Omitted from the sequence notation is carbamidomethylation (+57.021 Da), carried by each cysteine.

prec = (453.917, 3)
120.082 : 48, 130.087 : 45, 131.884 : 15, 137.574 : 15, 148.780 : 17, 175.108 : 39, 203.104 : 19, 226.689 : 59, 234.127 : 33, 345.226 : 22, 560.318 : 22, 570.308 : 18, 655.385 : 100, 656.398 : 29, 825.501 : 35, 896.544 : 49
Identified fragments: no ion series assigned
Best match: no peptide assigned
Observed mass: 1358.729 Da

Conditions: Species: Homo sapiens. Conditions of this sample: strain: HEK293T; material: nuclear extract; extract: pull-down with biotinylated G4-containing core promoter DNA; treatment: vehicle (DMSO). Cleaved with trypsin. Recorded with HCD fragmentation (instrument: Orbitrap Exploris 480).